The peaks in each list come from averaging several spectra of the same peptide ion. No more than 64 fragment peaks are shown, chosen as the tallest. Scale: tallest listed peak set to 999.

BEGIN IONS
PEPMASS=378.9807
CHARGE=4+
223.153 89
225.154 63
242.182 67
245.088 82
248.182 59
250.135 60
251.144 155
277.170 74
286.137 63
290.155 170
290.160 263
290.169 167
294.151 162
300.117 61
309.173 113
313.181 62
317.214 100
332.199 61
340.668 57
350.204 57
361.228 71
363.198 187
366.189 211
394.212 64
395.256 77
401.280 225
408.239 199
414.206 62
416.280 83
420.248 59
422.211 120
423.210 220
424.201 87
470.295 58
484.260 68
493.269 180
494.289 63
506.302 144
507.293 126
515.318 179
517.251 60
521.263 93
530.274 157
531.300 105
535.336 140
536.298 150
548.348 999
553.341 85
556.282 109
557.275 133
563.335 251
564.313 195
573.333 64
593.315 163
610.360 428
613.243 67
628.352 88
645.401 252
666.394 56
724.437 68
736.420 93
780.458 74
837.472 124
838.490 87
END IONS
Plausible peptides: {"HIGVVGLGGLGHVAVK": "99%"}
Monoisotopic mass: 1511.8936 Da; Share of listed intensity explained: 29%; Bond coverage: 9 of 15
Explained peaks: 317.214 is y3; 416.280 is y4; 553.341 is y5; 277.170 is y5++; 610.360 is y6; 780.458 is y8; 837.472 is y9; 251.144 is b2; 506.302 is b5; 563.335 is b6; 536.298 is y5-NH3; 593.315 is y6-NH3; 290.160 is b3-H2O; 223.153 is a2; 294.151 is int(GHV); 313.181 is int(GVVG); 838.490 is y9 13C

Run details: Sample source (organism): Zea mays. Dissociation method: CID.